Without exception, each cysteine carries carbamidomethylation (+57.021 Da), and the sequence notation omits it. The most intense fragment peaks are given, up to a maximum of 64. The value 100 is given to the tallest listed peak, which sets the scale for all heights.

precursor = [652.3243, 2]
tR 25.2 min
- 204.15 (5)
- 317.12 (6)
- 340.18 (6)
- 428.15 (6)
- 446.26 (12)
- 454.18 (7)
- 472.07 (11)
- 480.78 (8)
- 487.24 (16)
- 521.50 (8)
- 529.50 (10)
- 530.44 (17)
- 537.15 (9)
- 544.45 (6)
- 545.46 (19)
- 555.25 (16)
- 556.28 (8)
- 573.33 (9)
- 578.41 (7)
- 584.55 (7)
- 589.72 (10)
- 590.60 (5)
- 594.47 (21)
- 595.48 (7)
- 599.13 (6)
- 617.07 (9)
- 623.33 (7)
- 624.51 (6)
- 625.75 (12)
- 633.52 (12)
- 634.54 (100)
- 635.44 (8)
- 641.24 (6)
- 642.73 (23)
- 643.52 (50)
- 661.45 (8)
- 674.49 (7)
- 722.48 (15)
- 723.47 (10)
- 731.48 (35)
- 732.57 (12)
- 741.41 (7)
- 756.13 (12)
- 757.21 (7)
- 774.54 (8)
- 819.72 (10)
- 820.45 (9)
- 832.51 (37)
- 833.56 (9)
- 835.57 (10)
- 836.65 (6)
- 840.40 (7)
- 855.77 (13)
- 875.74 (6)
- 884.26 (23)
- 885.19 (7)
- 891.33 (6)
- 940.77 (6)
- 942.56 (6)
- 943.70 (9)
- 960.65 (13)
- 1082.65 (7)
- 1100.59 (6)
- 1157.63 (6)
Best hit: EDVQTGEVEIGK - 99%
PTMs: none | Formula: C54H90N14O23 | Calculated monoisotopic mass: 1302.6303 Da | Error: +2.9 ppm | Share of listed intensity explained: 40% | Backbone bonds with an ion: 9 of 11 | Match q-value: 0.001 | Protein: Stress response protein YsnF (ysnF, P94560) | Precursor neutral mass: 1302.634 Da
Peak annotations:
y2	204.15
y3	317.12
y4	446.26
y5	545.46
y6	674.49
y7	731.48
y8	832.51
y9	960.65
y9++	480.78
y10++	530.44
b5	573.33
b10	1100.59
y9-H2O	942.56
y10-H2O++	521.50
b4-H2O	454.18
b5-H2O	555.25
b7-H2O	741.41
b8-H2O	840.40
b10-H2O	1082.65
b4 or y9-H2O++	472.07
precursor-H2O++	643.52
y7 13C	732.57
y8 13C	833.56

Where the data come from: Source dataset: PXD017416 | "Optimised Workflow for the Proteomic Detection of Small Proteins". Organism of origin: Bacillus subtilis subsp. subtilis str. 168. Experimental condition: strain: 168 trp+; material: cells (intracellular proteins); extract: Lys-C digest; method: LTQ Orbitrap Elite, CID. The technique used to fragment the peptides was CID. MS2 resolution: low (0.5 m/z tolerance).